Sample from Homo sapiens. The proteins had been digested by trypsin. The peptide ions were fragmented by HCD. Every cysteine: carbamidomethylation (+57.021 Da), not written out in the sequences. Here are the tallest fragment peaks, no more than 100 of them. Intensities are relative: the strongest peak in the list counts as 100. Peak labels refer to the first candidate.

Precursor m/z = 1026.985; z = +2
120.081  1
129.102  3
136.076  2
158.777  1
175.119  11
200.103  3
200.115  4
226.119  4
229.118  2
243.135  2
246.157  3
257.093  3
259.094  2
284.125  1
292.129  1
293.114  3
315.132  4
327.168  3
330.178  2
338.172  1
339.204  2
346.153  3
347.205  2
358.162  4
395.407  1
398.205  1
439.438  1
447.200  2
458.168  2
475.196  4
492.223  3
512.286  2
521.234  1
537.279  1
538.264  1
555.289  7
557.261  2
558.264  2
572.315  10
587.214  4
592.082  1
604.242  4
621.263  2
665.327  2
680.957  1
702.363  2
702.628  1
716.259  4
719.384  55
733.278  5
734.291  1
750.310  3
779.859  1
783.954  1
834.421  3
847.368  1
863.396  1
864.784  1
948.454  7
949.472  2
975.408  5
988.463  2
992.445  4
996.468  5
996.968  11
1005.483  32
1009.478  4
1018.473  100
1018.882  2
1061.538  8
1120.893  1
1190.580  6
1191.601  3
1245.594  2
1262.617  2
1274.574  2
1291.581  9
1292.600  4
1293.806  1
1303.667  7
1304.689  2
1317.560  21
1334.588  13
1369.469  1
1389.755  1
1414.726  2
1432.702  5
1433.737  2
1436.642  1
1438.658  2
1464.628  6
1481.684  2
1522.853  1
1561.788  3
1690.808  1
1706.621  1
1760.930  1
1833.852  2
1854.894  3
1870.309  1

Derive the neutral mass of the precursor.
2051.955 Da [(m/z − 1.00728) × 2].

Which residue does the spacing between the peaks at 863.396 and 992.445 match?
The gap equals 129.049 and corresponds to glutamate (E), which has a residue mass of 129.043.

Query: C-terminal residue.
That is arginine (R).

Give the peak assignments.
y(1) (175.119); y(2) (246.157); y(3) (347.205); y(5) (572.315); y(6) (719.384); y(7) (834.421); y(8) (948.454); y(9) (1061.538); y(10) (1190.580); y(11) (1303.667); y(12) (1432.702); y(14) (1690.808); b(1) (200.115); b(3) (492.223); b(4) (621.263); b(5) (750.310); b(6) (863.396); b(7) (992.445); b(10) (1334.588); y(3)-NH3 (330.178); y(5)-NH3 (555.289); y(6)-NH3 (702.363); b(2)-NH3 (346.153); b(3)-NH3 (475.196); b(4)-NH3 (604.242); b(5)-NH3 (733.278); b(7)-NH3 (975.408); b(10)-NH3 (1317.560); b(11)-NH3 (1464.628); precursor-NH3++ (1018.473); internal-PQ (226.119); internal-EL (243.135); internal-EE (259.094); internal-YE (293.114); internal-PQT (327.168); internal-PQTA (398.205); immonium F (120.081); immonium Y (136.076)

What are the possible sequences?
[Carbamyl]-RYEEELEINDFPQTAR - 99%

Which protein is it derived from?
Probable ATP-dependent RNA helicase DDX46 (DDX46, Q7L014), residues 931 to 946.

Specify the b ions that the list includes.
b1, b3, b4, b5, b6, b7 and b10.

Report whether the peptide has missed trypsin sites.
The enzyme failed to cut after R1, giving a count of 1.

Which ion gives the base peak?
m/z 1018.473: precursor-NH3++, the whole peptide after loss of ammonia.